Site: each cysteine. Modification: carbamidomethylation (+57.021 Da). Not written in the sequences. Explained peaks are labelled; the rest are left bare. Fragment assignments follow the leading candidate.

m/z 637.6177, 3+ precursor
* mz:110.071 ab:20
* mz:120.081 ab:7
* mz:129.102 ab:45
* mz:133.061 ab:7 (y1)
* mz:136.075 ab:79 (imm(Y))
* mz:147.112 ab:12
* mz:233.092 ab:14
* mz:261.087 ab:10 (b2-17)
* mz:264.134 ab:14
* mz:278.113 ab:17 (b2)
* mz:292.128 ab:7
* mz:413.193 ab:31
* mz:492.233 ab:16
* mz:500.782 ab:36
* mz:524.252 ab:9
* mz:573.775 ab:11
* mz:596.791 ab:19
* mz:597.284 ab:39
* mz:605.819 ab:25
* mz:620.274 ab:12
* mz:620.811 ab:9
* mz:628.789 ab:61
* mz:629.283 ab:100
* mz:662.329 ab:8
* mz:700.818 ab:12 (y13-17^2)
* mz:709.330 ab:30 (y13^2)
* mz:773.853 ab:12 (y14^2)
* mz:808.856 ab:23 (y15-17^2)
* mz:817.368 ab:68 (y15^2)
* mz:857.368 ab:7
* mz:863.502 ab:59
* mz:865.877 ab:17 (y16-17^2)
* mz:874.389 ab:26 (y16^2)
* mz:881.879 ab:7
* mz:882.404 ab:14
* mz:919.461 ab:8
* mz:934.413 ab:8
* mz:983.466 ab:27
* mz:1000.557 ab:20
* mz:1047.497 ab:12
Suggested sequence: YNSEGGDRPQRPSYGNN - 90%
Elemental formula: C78H115N27O30
Theoretical neutral mass: 1909.8303 Da
Precursor mass error: +0.5 ppm
Neutral mass: 1909.831 Da

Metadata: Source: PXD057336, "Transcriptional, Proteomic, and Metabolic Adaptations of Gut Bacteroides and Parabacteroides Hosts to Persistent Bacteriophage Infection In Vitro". Enzymatic digestion was performed using trypsin. Setup: Orbitrap Exploris 480, HCD.